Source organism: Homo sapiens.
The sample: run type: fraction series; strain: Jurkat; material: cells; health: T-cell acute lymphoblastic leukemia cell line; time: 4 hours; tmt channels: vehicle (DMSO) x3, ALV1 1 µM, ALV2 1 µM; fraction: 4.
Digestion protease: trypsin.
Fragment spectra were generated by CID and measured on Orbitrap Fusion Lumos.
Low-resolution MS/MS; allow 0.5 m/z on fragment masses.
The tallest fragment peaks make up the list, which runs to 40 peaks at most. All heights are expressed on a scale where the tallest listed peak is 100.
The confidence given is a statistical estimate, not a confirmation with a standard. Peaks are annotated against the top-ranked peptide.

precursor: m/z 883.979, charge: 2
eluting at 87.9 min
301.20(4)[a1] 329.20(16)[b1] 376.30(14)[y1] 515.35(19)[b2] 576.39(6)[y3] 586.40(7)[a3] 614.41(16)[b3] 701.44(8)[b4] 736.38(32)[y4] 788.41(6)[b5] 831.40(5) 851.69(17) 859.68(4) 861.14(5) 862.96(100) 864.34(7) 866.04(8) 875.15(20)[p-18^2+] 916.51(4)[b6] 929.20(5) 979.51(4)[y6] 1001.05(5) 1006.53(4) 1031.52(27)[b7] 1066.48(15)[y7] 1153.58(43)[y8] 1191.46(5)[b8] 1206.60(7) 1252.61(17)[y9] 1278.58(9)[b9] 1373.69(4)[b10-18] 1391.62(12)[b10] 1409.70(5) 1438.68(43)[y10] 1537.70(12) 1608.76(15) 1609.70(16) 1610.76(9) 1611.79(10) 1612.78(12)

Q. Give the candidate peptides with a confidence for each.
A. [TMT6plex]-VWVSSQDC[Carbamidomethyl]SLK[TMT6plex]
Assignment confidence: 99%
Next best: -

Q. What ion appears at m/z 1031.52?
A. For m/z 1031.52, the assignment is b7: the first 7 residues (VWVSSQD), charge 1+.

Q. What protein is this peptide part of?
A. T-lymphocyte surface antigen Ly-9 (LY9, Q9HBG7), residues 313 to 323.

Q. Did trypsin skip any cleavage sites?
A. None were missed.

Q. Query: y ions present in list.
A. y1, y3, y4, y6, y7, y8, y9 and y10.